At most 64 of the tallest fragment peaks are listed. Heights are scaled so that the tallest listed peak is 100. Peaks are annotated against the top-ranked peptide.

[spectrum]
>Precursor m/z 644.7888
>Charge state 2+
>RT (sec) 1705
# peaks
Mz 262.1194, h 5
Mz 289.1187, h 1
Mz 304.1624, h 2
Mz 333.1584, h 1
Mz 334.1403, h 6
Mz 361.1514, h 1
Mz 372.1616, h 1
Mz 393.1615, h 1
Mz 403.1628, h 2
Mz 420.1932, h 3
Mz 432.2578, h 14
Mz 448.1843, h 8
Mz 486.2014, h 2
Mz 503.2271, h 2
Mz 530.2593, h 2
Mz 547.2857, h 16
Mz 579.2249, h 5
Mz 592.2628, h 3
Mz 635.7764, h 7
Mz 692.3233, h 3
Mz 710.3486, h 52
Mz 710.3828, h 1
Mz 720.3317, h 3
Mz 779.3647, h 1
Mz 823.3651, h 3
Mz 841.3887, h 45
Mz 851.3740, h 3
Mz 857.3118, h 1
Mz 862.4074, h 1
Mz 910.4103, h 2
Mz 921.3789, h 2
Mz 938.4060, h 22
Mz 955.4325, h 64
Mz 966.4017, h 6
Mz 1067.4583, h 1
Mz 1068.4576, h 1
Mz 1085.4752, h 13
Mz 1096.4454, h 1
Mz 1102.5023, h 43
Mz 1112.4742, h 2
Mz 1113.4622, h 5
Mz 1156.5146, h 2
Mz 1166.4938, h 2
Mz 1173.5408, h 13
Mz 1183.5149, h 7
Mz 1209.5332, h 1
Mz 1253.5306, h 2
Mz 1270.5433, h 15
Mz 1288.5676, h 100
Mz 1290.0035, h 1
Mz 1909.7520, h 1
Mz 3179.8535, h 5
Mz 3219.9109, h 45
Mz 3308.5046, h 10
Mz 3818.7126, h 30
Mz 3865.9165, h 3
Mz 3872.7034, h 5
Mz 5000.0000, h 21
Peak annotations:
ion	m/z
y2 +ER	304.1624
y3 +K	432.2578
y4 +D	547.2857
y5 +Y	710.3486
y6 +M	841.3887
y7 +N	955.4325
y8 +F	1102.5023
y9 +A	1173.5408
b3 +DAF	334.1403
b4 +N	448.1843
b5 +M	579.2249
b7 +YD	857.3118
y4-NH3	530.2593
y7-NH3	938.4060
y8-NH3	1085.4752
y9-NH3	1156.5146
b9-H2O	1096.4454
precursor-H2O 2+	635.7764
precursor	1288.5676
internal-FN	262.1194
internal-AFN	333.1584
internal-FNM	393.1615
Likeliest peptide: DAFNMYDKER (almost certain)
Mods: none; Formula: C55H81N15O19S; Calculated monoisotopic mass: 1287.5554 Da; Precursor error: +5.9 ppm; Share of listed intensity explained: 68%; Bonds covered: 8 of 9; Observed mass: 1287.563 Da; Stretches of unproven order: E9-R10

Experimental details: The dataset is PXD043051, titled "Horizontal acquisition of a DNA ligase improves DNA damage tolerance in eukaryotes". In terms of species, the sample is from Adineta vaga. Conditions of this sample: material: whole animal soluble protein extract. Proteolysis: trypsin. For these measurements the instrument was timsTOF Pro.